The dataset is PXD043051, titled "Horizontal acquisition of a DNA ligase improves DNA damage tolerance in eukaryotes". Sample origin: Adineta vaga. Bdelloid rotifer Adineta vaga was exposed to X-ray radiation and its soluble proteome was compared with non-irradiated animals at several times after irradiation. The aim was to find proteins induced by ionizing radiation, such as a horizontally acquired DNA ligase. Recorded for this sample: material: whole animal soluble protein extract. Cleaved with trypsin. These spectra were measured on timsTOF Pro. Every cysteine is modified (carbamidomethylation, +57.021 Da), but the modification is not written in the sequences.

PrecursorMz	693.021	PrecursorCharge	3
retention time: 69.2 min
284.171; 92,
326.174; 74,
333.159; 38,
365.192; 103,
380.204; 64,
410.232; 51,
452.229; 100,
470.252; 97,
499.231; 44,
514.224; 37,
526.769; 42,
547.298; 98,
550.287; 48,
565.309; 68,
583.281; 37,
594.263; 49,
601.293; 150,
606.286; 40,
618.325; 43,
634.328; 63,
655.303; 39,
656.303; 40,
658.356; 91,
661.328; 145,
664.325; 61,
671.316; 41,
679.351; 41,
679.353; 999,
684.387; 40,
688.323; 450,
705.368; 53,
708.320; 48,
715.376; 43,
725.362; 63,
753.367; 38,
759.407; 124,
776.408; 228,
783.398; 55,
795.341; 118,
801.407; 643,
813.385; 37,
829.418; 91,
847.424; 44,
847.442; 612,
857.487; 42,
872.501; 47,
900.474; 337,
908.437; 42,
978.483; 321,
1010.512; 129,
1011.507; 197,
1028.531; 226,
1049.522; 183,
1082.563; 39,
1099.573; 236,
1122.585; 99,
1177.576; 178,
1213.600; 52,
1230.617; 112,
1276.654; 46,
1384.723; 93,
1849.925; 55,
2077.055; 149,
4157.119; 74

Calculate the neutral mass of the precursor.
2076.041 Da, the result of (m/z minus 1.00728) times 3.

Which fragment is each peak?
284.171 [y2+], 365.192 [b3+], 452.229 [b4+], 470.252 [y3+], 499.231 [internal-PAMAQ], 547.298 [b5-H2O+], 550.287 [y9++], 565.309 [b5+], 583.281 [y4-H2O+], 601.293 [y4+], 679.353 [b6+], 688.323 [y5+], 776.408 [b7+], 783.398 [y6-H2O+], 801.407 [y6+], 847.442 [b8+], 900.474 [y7+], 978.483 [b9+], 1010.512 [y8-H2O+], 1011.507 [y8-NH3+], 1028.531 [y8+], 1049.522 [b10+], 1099.573 [y9+], 1177.576 [b11+], 1213.600 [y10-NH3+], 1230.617 [y10+], 1276.654 [b12+], 1849.925 [y16+], 2077.055 [parent+]

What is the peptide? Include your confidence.
NLHSINPAMAQVLSMWHK, 0.99

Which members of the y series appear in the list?
y2, y3, y4, y5, y6, y7, y8, y9, y10 and y16.

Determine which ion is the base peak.
The peak at m/z 679.353 belongs to b6+, i.e. the first 6 residues (NLHSIN), charge 1+.